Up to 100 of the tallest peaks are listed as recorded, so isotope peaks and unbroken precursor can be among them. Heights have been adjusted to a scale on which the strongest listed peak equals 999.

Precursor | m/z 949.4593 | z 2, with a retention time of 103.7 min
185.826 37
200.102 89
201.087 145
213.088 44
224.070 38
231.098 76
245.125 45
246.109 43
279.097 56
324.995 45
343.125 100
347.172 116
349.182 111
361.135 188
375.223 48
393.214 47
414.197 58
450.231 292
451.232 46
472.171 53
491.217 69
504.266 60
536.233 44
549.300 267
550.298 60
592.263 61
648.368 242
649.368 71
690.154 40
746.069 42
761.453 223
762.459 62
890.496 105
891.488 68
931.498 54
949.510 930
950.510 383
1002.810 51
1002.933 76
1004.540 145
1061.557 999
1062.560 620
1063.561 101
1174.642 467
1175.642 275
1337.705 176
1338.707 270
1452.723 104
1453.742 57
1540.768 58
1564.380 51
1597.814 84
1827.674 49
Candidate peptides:
1. AETGSDYLGNEIVVTSSR | very high, 99%
Modifications: none
Precursor error: -1.3 ppm
Share of listed intensity explained: 66%
Bond coverage: 12 of 17
Source protein: TonB-dependent receptor-related protein (CT0935, Q8KDV9)
Observed mass: 1896.904 Da
Annotated peaks:
mz,ion
349.182,y3
450.231,y4
549.300,y5
648.368,y6
761.453,y7
890.496,y8
1004.540,y9
1061.557,y10
1174.642,y11
1337.705,y12
1452.723,y13
201.087,b2
245.125,y2-NH3
213.088,int ET-H2O
231.098,int ET
246.109,int TGS
279.097,int DY
361.135,int TGSD
414.197,int LGNE
451.232,y4 M+1
550.298,y5 M+1
649.368,y6 M+1
762.459,y7 M+1
1062.560,y10 M+1
1063.561,y10 M+2
1175.642,y11 M+1
1338.707,y12 M+1

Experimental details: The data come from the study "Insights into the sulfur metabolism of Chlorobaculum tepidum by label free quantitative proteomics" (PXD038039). The sample was obtained from Chlorobaculum tepidum TLS. Sample details: material: whole cell lysate; time: 40 hours post incubation. Enzyme used for proteolysis: trypsin. The peptide ions were fragmented by HCD.